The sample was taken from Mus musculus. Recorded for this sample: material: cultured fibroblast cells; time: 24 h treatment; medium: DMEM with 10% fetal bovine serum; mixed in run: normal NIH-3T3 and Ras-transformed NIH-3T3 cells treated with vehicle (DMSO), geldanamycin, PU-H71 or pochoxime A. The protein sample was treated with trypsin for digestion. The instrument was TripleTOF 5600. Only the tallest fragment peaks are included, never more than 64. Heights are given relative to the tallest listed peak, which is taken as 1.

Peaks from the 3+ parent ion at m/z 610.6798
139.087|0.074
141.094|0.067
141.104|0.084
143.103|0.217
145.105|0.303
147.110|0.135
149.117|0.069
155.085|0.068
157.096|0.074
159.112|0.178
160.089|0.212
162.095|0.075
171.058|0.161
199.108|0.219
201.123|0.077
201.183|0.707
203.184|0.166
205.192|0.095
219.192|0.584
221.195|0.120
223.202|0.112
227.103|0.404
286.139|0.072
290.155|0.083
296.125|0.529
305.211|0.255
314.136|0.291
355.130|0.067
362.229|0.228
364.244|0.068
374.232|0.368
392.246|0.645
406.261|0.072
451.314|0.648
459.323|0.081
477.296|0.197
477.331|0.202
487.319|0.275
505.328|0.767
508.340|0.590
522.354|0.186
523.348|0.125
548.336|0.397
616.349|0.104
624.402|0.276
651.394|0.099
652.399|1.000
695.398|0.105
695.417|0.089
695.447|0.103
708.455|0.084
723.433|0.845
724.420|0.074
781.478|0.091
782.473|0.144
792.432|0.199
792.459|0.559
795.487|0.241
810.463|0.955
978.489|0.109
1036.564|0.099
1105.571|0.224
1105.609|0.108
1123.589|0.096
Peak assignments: 305.21 intact tag, 374.23 y4-NH3^2, 406.26 b1, 451.31 y1, 477.30 b2, 505.33 y2-NH3, 522.35 y2, 548.34 b3, 651.39 y3, 695.40 b4
Ranking:
* [+304.2054]-TAAFQQDLEAK[+304.2054] (prob. 0.99)
Modified residues: an iTRAQ 8-plex tag on the N-terminus and an iTRAQ 8-plex tag on K11 | Precursor error: +1.7 ppm | Cleavages seen: 7 of 10 | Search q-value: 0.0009 | Residues the ladder does not order: Q5-L8